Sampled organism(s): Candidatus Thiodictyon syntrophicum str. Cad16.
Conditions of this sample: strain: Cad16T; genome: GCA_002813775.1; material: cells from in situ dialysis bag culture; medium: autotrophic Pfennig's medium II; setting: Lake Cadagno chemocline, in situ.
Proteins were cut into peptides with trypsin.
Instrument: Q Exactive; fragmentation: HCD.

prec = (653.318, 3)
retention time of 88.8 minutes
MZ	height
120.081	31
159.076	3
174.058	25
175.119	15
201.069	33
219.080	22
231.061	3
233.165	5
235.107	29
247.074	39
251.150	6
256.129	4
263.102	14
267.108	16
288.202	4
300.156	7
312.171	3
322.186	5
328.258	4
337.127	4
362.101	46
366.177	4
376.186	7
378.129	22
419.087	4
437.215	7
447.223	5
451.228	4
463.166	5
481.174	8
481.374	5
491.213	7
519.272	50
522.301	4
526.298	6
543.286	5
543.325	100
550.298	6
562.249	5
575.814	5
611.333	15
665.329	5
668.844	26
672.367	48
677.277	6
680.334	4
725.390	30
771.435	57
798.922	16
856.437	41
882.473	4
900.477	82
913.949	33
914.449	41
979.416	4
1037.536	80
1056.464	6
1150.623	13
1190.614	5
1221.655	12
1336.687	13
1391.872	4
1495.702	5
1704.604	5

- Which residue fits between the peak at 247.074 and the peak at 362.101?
  Spacing 115.027 -> aspartate (D), residue mass 115.027.

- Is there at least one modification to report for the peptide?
  No, there is none to report.

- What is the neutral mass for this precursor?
  1956.932 Da; that is (m/z − 1.00728) times 3.

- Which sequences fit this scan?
  MDDFLDALHEVEPSAIR [0.99]

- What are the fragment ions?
  Imm-F	120.08
int. SA	159.08
y1+	175.12
a2+	219.08
int. DD	231.06
int. DF-CO	235.11
b2+	247.07
int. LH	251.15
int. PSA	256.13
int. DF	263.10
int. HE	267.11
y2+	288.20
int. LDA	300.16
int. ALH	322.19
b3+	362.10
int. HEV	366.18
int. DFL	376.19
int. DDF	378.13
int. DALH	437.22
int. FLDA	447.22
int. ALHE	451.23
int. DDFL	491.21
y9++	519.27
y5-NH3+	526.30
y5+	543.33
y10++	575.81
y11++	611.33
y12++	668.84
y6+	672.37
y13++	725.39
y7+	771.44
y14++	798.92
y15++	856.44
y8-H2O+	882.47
y8+	900.48
y16++	913.95
y16++ iso1	914.45
y9+	1037.54
y10+	1150.62
y11+	1221.66
y12+	1336.69

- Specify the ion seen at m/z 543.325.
  The signal at m/z 543.325 is annotated y5+: the last 5 residues (PSAIR), charge 1+.

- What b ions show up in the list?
  b2 and b3.